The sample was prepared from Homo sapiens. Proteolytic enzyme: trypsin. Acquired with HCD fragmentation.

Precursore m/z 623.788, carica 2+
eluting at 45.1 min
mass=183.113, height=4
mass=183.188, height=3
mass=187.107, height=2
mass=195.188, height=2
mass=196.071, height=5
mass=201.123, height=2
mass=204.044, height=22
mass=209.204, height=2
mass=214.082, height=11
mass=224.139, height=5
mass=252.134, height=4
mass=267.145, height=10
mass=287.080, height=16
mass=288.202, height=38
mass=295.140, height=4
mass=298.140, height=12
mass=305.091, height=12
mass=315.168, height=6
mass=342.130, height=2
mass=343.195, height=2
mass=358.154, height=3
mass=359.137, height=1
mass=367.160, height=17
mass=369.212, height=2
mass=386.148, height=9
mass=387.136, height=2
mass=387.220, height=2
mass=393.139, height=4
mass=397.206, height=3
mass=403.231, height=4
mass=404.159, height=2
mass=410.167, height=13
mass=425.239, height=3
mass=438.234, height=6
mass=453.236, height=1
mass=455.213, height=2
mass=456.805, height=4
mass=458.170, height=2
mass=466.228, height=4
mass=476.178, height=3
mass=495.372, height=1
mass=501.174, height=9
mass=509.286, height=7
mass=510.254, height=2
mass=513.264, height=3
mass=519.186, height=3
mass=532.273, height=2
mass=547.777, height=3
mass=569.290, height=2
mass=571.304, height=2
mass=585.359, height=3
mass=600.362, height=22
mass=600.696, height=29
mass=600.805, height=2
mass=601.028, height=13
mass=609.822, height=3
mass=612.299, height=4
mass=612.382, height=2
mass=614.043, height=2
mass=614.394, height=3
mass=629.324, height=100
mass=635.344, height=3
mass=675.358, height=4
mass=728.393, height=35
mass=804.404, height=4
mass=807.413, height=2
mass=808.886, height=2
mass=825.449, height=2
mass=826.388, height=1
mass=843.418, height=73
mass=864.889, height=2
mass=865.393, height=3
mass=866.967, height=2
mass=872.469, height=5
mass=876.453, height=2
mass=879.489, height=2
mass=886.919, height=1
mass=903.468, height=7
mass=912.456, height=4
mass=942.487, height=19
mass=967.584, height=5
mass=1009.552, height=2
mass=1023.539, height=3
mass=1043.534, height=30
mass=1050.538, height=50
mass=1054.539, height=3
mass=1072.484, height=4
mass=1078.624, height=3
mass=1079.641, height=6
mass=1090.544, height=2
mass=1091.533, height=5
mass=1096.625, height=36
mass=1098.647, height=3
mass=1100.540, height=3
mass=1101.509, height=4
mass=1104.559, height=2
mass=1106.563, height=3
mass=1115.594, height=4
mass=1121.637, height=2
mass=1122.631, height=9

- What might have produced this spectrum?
  [Carbamyl]-C[Carbamidomethyl]TVDVPEDLR
Confidence in the match: 99%

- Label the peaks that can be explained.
  629.324 = y5, 843.418 = y7, 288.202 = y2, 728.393 = y6, 1043.534 = y9, 204.044 = b1, 942.487 = y8, 287.080 = b2-H2O, 305.091 = b2, 501.174 = b4-H2O, 386.148 = b3-H2O, 315.168 = y5 2+, 183.113 = int TV-H2O, 403.231 = y3, 612.299 = y5-NH3, 513.264 = y9-H2O 2+, 519.186 = b4, 342.130 = int PED, 532.273 = y4, 404.159 = b3, 455.213 = int PEDL, 201.123 = int TV, 826.388 = y7-NH3

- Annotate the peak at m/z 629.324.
  m/z: 629.324 | Ion: y5 | Description: the last 5 residues (PEDLR), charge 1+

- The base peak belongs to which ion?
  What appears at m/z 629.324 is y5, namely the last 5 residues (PEDLR), charge 1+.